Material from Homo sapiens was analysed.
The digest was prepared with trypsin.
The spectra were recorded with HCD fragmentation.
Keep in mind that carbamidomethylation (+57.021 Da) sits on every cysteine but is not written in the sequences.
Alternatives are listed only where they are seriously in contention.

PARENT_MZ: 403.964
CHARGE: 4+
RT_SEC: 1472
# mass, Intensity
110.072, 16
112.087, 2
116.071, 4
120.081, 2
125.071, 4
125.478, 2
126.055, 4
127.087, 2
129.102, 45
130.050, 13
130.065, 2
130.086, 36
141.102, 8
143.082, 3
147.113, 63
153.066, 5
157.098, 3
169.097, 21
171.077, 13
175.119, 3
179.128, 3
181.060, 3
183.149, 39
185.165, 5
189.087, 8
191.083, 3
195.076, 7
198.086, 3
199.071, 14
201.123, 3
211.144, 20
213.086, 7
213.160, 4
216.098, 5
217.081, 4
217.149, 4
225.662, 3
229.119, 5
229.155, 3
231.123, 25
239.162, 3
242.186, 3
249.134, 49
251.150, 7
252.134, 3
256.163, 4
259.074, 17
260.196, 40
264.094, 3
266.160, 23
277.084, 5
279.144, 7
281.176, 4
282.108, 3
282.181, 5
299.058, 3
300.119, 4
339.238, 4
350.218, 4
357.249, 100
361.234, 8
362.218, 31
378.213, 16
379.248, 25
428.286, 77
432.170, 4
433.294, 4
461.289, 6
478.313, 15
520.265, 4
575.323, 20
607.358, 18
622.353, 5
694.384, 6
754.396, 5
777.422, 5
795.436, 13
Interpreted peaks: y1 +K (147.113); y2 +L (260.196); y3 +P (357.249); y3++ (179.128); y4 +A (428.286); y5 +M(+15.99) (575.323); b2 +KH (266.160); b3 +L (379.248); b3+++ (127.087); b4 +V (478.313); b5 +E (607.358); b6 +S (694.384); b7 +T (795.436); y1-H2O (129.102); y1-NH3 (130.086); y2-H2O (242.186); y3-H2O (339.238); b2-NH3 (249.134); b2-NH3++ (125.071); b3-H2O (361.234); b3-NH3 (362.218); b4-NH3 (461.289); b7-H2O (777.422); int AP-CO (141.102); int AP (169.097); int ST-H2O (171.077); int PL-CO (183.149); int LV-CO (185.165); int ST (189.087); int TN-H2O (198.086); int ES-H2O (199.071); int VE-CO (201.123); int PL (211.144); int LV (213.160); int TN (216.098); int ES (217.081); int VE (229.119); int HL (251.150); int EM(+15.99)-H2O (259.074); int EM(+15.99) (277.084); int APL (282.181); int HLV (350.218); int ESTN (432.170); imm H (110.072)
Sequence: KHLVESTNEM(+15.99)APLK
Probability: 99%
PTMs: oxidation on M10
Chemical formula: C69H117N19O23S
Monoisotopic mass: 1611.8290 Da
Explained intensity: 83%
Bond coverage: 11 of 13
Protein: UDP-glucose:glycoprotein glucosyltransferase 1 (UGGT1, Q9NYU2)
Location: 306-319
Neutral mass: 1611.827 Da